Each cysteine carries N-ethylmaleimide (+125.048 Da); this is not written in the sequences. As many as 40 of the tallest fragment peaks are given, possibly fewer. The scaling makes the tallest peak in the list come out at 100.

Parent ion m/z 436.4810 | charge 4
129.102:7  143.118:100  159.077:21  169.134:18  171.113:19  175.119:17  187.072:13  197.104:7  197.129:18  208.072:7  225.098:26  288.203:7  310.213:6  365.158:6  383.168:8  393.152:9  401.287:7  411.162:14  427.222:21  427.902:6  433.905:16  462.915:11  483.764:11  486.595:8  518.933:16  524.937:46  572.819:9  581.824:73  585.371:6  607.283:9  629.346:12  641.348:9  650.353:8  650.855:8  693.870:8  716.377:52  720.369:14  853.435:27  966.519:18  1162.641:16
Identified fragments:
175.119,y1 +R
288.203,y2 +I
401.287,y3 +I
629.346,y4 +C
716.377,y5 +S
853.435,y6 +H
427.222,y6^2
966.519,y7 +I
483.764,y7^2
1162.641,y9 +PV
581.824,y9^2
650.353,y10^2 +H
433.905,y10^3
693.870,y11^2 +S
462.915,y11^3
486.595,y12^3 +A
524.937,y13^3 +D
171.113,b2 +AV
572.819,y9-H2O^2
641.348,y10-H2O^2
143.118,a2
159.077,int(AS)
169.134,int(PV-CO)
187.072,int(DA)
197.104,int(SH-CO)
197.129,int(PV)
225.098,int(SH)
310.213,int(PVI)
411.162,int(DASH)
650.855,y10^2 isotope
Best hit: AVDASHPVIHSCIIR, probability 0.99
Precursor mass error: +0.9 ppm | Matched intensity: 88% | Bond coverage: 12 of 14 | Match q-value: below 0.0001 | From protein: N(Alpha)-acetyltransferase 15/16, isoform A (Naa15-16, Q9VWI2) | Taxon: Drosophila melanogaster | Stretches of unproven order: A1-V2, P7-V8

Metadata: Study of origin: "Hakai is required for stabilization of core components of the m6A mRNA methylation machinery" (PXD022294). The sample was prepared from Drosophila melanogaster. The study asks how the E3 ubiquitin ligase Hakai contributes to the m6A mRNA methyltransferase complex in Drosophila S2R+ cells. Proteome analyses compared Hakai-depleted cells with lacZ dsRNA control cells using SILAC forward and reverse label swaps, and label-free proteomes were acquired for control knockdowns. Sample conditions: strain: S2R+; material: cells; genotype: control knockdown (lacZ dsRNA). Peptides were generated by digestion with trypsin. Instrument and fragmentation method: Q Exactive Plus, HCD.